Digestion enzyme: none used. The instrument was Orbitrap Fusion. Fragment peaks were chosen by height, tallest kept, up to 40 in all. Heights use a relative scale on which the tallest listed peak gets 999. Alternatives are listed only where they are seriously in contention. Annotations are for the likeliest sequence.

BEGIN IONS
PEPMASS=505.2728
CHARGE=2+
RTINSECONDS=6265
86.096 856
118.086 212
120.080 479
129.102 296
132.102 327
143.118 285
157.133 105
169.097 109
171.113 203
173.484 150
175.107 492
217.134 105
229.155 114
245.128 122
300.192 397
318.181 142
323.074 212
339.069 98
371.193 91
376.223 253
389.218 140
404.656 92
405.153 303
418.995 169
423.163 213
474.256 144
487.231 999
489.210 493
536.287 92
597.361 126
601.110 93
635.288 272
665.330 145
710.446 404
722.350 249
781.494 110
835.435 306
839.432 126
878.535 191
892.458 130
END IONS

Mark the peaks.
118.086 is y(1) +V | 175.107 is y(2) +G | 474.256 is y(5) +EGI | 839.432 is y(8) +FAF | 171.113 is b(2) +AV | 318.181 is b(3) +F | 389.218 is b(4) +A | 536.287 is b(5) +F | 665.330 is b(6) +E | 722.350 is b(7) +G | 835.435 is b(8) +I | 892.458 is b(9) +G | 143.118 is a(2) | 86.096 is L/I immonium | 120.080 is F immonium

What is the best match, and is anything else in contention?
- AVFAFEGIGV	0.99

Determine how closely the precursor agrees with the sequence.
A theoretical m/z of 505.2713 puts the error at +3.0 ppm.